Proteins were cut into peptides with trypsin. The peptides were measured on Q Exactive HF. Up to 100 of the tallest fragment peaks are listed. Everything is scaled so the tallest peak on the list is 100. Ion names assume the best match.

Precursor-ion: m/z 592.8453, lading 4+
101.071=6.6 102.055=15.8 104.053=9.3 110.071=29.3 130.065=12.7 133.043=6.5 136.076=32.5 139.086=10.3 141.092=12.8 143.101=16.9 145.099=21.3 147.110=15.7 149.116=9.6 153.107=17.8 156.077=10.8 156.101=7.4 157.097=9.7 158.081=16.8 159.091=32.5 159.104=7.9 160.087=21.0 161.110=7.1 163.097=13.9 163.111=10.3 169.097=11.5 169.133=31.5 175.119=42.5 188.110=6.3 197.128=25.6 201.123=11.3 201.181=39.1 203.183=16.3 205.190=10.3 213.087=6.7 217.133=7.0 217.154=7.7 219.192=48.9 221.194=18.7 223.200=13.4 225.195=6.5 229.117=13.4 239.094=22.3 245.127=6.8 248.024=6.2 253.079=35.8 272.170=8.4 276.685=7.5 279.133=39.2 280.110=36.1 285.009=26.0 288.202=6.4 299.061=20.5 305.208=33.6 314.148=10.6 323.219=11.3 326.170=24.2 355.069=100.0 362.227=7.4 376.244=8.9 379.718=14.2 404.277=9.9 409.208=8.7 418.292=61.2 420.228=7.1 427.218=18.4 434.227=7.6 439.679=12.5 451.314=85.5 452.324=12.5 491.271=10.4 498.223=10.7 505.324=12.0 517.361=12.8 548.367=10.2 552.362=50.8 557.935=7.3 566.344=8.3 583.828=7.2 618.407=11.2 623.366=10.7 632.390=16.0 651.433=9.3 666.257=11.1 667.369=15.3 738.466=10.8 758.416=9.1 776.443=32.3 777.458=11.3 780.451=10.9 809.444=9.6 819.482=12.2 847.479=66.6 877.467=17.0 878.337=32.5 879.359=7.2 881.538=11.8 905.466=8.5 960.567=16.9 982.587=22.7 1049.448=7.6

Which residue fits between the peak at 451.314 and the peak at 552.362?
They sit 101.048 apart, and that matches threonine (T) (residue mass 101.048).

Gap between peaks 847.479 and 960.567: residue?
It works out to 113.088, which fits leucine or isoleucine (L/I) (residue mass 113.084).

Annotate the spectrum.
y1 +K(itraq8) 451.314, y2 +T 552.362, y2 2+ 276.685, y3 +V 651.433, y4 +S 738.466, y6 +PF 982.587, b1 +(itraq8)-I 418.292, b2 +V 517.361, b3 +D 632.390, b5 +SG 776.443, b6 +A 847.479, b7 +I 960.567, a6 819.482, int PVE 326.170, int PVET 427.218, immonium E 102.055

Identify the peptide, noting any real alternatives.
- (itraq8)-IVDSGAIPVETPFSVTK(itraq8), 0.99

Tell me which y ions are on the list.
y1, y2, y3, y4 and y6.